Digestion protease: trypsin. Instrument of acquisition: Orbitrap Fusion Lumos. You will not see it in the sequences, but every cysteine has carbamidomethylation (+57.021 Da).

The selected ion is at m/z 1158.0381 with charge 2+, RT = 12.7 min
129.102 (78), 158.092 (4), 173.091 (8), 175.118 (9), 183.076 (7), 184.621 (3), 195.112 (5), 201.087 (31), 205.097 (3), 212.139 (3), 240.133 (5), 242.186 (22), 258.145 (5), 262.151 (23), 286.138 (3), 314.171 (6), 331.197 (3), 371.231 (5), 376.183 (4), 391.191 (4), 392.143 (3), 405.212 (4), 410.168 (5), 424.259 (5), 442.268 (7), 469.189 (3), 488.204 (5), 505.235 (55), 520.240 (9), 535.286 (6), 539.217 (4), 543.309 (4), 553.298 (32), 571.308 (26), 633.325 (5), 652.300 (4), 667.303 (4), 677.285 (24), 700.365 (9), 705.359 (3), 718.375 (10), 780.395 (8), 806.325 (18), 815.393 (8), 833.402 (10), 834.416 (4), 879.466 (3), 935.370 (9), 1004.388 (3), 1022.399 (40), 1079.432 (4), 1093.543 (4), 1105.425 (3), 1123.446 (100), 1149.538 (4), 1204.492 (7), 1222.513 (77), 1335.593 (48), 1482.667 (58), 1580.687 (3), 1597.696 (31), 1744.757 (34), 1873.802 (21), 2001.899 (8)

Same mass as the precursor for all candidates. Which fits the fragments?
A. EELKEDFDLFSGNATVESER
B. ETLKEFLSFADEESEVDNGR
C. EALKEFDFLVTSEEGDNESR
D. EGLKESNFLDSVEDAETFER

C
b and y ions matched in the spectrum: 3 for A, 1 for B, 22 for C and 1 for D.

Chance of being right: 99%
Fragment matches: {"175.118": "y1", "262.151": "y2", "391.191": "y3", "505.235": "y4", "677.285": "y6", "806.325": "y7", "935.370": "y8", "1022.399": "y9", "1123.446": "y10", "1222.513": "y11", "1335.593": "y12", "1482.667": "y13", "1597.696": "y14", "1744.757": "y15", "1873.802": "y16", "2001.899": "y17", "201.087": "b2", "314.171": "b3", "442.268": "b4", "571.308": "b5", "718.375": "b6", "833.402": "b7", "158.092": "y1-NH3", "488.204": "y4-NH3", "1004.388": "y9-H2O", "183.076": "b2-H2O", "424.259": "b4-H2O", "553.298": "b5-H2O", "700.365": "b6-H2O", "815.393": "b7-H2O", "173.091": "a2", "543.309": "a5", "240.133": "int. KE-H2O", "242.186": "int. LK", "258.145": "int. KE", "371.231": "int. LKE", "376.183": "int. DFL", "392.143": "int. EFD", "405.212": "int. KEF", "410.168": "int. FDF", "520.240": "int. KEFD"}